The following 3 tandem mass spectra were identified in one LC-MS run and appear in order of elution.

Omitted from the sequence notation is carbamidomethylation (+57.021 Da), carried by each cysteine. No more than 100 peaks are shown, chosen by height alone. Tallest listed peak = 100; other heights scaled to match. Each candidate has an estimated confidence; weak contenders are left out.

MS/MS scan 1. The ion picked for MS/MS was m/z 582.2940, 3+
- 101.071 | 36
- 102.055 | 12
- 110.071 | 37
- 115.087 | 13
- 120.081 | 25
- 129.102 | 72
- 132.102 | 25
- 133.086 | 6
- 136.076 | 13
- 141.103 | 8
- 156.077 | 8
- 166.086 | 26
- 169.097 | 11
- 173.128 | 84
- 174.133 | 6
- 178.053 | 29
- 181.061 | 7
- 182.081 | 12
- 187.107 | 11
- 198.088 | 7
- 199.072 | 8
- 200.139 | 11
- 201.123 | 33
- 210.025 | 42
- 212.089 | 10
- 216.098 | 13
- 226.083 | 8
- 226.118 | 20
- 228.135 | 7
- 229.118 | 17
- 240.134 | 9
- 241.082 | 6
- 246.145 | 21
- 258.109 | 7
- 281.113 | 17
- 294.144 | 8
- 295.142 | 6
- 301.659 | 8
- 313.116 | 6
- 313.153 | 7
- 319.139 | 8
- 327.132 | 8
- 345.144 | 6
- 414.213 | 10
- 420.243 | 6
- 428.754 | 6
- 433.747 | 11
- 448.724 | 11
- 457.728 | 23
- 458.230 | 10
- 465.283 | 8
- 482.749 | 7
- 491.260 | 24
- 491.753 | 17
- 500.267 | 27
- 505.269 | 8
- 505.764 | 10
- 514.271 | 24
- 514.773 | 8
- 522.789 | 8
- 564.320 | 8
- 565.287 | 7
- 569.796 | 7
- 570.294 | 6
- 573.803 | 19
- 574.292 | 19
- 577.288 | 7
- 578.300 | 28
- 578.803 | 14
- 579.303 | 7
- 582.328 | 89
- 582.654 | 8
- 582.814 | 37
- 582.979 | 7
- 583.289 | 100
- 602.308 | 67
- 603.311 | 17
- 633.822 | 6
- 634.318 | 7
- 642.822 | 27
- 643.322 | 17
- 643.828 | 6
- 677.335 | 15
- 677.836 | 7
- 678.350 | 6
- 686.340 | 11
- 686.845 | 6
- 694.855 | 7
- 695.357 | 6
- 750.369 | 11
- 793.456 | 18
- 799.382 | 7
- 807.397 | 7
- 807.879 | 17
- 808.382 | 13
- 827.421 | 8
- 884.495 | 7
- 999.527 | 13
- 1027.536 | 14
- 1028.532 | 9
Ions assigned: y(1) 132.102 | y(2) 246.145 | b(5) 602.308 | b(5)²⁺ 301.659 | b(7) 827.421 | b(7)²⁺ 414.213 | b(8)²⁺ 457.728 | b(9) 1027.536 | b(9)²⁺ 514.271 | b(10)²⁺ 578.300 | b(11)²⁺ 642.822 | b(12)²⁺ 686.340 | b(13)²⁺ 750.369 | b(14)²⁺ 807.397 | y(2)-H2O 228.135 | y(2)-NH3 229.118 | b(8)-H2O²⁺ 448.724 | b(9)-H2O²⁺ 505.269 | b(9)-NH3²⁺ 505.764 | b(11)-H2O²⁺ 633.822 | b(12)-H2O²⁺ 677.335 | int PQS-H2O 295.142 | int PQS 313.153 | int QES-H2O 327.132 | int QES 345.144 | Imm-Q 101.071 | Imm-E 102.055 | b(8)²⁺ iso1 458.230 | b(9)²⁺ iso1 514.773 | b(10)²⁺ iso1 578.803 | b(10)²⁺ iso2 579.303 | b(5) iso1 603.311 | b(11)²⁺ iso1 643.322 | b(11)²⁺ iso2 643.828 | b(12)-H2O²⁺ iso1 677.836 | b(12)²⁺ iso1 686.845 | b(9) iso1 1028.532
Interpretation: RKMADPQSIQESQNL
How sure: 99%
Next best: none in contention
Chemical formula: C71H121N23O26S
Mass error: +1.6 ppm
Backbone bonds with an ion: 9 of 14
Neutral mass: 1743.860 Da

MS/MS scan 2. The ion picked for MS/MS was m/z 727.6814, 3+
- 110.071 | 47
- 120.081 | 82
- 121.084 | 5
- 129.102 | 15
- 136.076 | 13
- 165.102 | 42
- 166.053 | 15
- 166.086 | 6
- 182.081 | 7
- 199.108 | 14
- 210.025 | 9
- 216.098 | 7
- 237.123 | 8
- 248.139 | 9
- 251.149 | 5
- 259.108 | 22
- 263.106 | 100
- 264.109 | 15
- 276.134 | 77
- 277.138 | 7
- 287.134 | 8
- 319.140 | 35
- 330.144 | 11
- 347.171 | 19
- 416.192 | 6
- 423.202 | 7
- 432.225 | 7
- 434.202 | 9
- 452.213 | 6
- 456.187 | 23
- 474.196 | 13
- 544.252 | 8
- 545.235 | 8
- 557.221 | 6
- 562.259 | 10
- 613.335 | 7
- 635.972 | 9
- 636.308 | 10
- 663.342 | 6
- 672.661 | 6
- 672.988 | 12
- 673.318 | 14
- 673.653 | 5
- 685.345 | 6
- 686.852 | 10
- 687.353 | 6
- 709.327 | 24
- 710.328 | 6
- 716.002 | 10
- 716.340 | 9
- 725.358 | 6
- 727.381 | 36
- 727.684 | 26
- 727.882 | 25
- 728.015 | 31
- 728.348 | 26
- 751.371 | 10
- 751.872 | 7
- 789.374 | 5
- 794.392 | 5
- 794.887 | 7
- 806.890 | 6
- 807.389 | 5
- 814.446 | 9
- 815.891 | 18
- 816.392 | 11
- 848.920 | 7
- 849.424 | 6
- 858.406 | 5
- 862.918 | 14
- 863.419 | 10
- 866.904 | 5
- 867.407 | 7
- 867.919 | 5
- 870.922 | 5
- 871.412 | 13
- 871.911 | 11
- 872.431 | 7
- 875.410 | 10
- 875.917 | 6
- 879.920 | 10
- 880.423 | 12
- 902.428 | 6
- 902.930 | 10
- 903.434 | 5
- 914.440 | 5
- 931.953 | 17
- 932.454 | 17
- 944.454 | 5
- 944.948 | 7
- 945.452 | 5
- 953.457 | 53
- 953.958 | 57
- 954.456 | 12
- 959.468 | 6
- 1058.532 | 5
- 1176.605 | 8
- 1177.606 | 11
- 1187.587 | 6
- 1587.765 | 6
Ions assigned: y(1) 182.081 | y(2) 319.140 | y(3) 432.225 | y(9) 1058.532 | y(10) 1187.587 | y(12)²⁺ 686.852 | y(13)²⁺ 751.371 | y(14)²⁺ 815.891 | y(15)²⁺ 879.920 | y(16)²⁺ 953.457 | y(16)³⁺ 635.972 | b(2) 276.134 | b(3) 423.202 | b(9)²⁺ 562.259 | b(15)²⁺ 875.410 | b(16)²⁺ 931.953 | y(14)-H2O²⁺ 806.890 | y(15)-H2O²⁺ 870.922 | y(15)-NH3²⁺ 871.412 | y(16)-H2O²⁺ 944.454 | y(16)-NH3²⁺ 944.948 | b(2)-NH3 259.108 | b(15)-NH3²⁺ 866.904 | a(2) 248.139 | prec³⁺ 727.684 | int IH 251.149 | Imm-H 110.071 | Imm-F 120.081 | Imm-Y 136.076 | Imm-F iso1 121.084 | b(2) iso1 277.138 | y(16)³⁺ iso1 636.308 | y(12)²⁺ iso1 687.353 | prec³⁺ iso1 728.015 | prec³⁺ iso2 728.348 | y(13)²⁺ iso1 751.872 | y(14)-H2O²⁺ iso1 807.389 | y(14)²⁺ iso1 816.392 | b(15)-NH3²⁺ iso1 867.407 | y(15)-NH3²⁺ iso1 871.911 | b(15)²⁺ iso1 875.917 | y(15)²⁺ iso1 880.423 | b(16)²⁺ iso1 932.454 | y(16)-NH3²⁺ iso1 945.452 | y(16)²⁺ iso1 953.958 | y(16)²⁺ iso2 954.456
Interpretation: FQFQEEGKEGENRAVIHY
How sure: 99%
Next best: none in contention
Chemical formula: C97H141N27O31
Mass error: -2.9 ppm
Backbone bonds with an ion: 10 of 17
Neutral mass: 2180.022 Da

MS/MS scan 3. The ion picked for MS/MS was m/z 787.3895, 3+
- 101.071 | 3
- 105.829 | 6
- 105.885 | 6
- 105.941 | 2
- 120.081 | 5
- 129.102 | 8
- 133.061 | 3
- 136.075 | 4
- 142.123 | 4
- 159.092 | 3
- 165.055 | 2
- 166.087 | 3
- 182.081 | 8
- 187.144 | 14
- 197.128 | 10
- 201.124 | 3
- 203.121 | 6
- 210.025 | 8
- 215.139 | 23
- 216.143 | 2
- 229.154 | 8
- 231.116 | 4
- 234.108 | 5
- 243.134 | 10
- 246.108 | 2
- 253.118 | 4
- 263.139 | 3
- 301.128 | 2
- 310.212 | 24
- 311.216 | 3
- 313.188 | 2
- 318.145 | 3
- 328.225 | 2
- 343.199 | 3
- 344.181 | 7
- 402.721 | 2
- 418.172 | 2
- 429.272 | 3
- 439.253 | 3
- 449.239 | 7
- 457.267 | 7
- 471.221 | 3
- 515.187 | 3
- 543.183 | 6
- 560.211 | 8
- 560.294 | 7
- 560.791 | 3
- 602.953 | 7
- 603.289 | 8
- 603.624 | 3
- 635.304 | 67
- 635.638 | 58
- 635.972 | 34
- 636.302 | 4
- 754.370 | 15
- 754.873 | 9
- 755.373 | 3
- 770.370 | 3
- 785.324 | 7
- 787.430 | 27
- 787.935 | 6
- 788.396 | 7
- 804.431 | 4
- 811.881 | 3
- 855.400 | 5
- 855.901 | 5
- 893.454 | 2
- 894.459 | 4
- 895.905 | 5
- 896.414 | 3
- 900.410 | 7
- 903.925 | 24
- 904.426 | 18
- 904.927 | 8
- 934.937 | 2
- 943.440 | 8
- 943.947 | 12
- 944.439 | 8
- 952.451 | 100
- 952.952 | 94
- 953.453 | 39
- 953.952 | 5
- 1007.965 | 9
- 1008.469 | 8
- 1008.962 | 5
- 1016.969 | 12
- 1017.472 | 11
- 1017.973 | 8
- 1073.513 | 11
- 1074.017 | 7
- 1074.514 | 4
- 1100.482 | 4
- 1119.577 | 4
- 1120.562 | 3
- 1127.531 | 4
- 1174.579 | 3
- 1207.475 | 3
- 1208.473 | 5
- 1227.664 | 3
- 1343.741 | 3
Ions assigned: y(7) 804.431 | y(7)²⁺ 402.721 | y(10) 1119.577 | y(10)²⁺ 560.294 | y(14)²⁺ 754.370 | y(15)²⁺ 811.881 | y(16)²⁺ 855.400 | y(17)²⁺ 903.925 | y(18)²⁺ 952.451 | y(19)²⁺ 1016.969 | y(20)²⁺ 1073.513 | b(2) 215.139 | b(3) 328.225 | b(4) 457.267 | y(2)-H2O 201.124 | y(18)-H2O²⁺ 943.440 | y(18)-NH3²⁺ 943.947 | y(19)-H2O²⁺ 1007.965 | b(2)-H2O 197.128 | b(3)-H2O 310.212 | b(4)-H2O 439.253 | a(2) 187.144 | a(4) 429.272 | int IE 243.134 | int TIE 344.181 | b(2) iso1 216.143 | b(3)-H2O iso1 311.216 | y(10)²⁺ iso1 560.791 | y(14)²⁺ iso1 754.873 | y(14)²⁺ iso2 755.373 | y(16)²⁺ iso1 855.901 | y(17)²⁺ iso1 904.426 | y(17)²⁺ iso2 904.927 | y(18)²⁺ iso1 952.952 | y(18)²⁺ iso2 953.453 | y(18)²⁺ iso3 953.952 | y(19)-H2O²⁺ iso1 1008.469 | y(19)-H2O²⁺ iso2 1008.962 | y(19)²⁺ iso1 1017.472 | y(19)²⁺ iso2 1017.973 | y(20)²⁺ iso1 1074.017 | y(20)²⁺ iso2 1074.514
Interpretation: LTIEPPSDSSVDLSDRSERGSL
How sure: 90%
Next best: none in contention
Chemical formula: C97H162N28O40
Mass error: -1.5 ppm
Backbone bonds with an ion: 9 of 21
Neutral mass: 2359.147 Da

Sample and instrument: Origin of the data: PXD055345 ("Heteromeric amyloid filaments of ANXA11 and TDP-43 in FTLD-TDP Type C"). Source species: Homo sapiens. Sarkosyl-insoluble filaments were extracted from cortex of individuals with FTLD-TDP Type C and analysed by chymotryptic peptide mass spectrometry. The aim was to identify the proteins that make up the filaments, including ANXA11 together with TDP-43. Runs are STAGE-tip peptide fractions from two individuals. Recorded for this sample: material: prefrontal cortex, sarkosyl-insoluble filament extract; clinical group: FTLD-TDP type C; extract: sarkosyl-insoluble, chymotrypsin digest; fraction: 2. Digestion enzyme: chymotrypsin. Tandem mass spectra were obtained on Q Exactive Plus by means of HCD fragmentation.